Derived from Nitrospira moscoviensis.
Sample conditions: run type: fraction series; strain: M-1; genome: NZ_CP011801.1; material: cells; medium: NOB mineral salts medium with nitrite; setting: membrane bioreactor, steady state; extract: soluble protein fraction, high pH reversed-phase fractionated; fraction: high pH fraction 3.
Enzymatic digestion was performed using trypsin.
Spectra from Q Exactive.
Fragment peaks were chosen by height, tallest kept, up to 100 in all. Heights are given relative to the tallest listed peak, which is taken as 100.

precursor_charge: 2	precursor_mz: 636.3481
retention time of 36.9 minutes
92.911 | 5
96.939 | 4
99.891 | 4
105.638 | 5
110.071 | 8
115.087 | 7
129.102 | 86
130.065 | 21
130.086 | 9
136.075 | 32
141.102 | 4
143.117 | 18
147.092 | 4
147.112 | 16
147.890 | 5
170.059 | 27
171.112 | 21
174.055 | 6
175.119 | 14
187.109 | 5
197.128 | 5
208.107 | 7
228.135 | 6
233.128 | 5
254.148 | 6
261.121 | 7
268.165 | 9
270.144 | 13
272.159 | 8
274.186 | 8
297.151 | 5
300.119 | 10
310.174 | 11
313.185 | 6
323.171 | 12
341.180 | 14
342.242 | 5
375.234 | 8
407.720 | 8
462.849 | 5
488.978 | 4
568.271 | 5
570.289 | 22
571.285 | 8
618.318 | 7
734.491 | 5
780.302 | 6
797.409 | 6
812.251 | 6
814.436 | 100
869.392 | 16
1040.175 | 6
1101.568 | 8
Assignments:
143.117  a2
171.112  b2
175.119  y1
254.148  b3-H2O
272.159  b3
341.180  b4-H2O
375.234  y3
407.720  y7++
618.318  y5
797.409  y7-NH3
814.436  y7
Peptide candidates:
1. VATSVPVQDSIR 99%
Mods: none
Elemental formula: C54H94N16O19
Mass error: -5.1 ppm
Explained intensity: 32%
Protein match: DNA polymerase, beta-like region (NITMOv2_1891, A0A0K2GBG3)
Organism: Nitrospira moscoviensis
Precursor neutral mass: 1270.682 Da
Stretches of unproven order: V1-A2, S4-V5, P6-V7, Q8-D9, S10-I11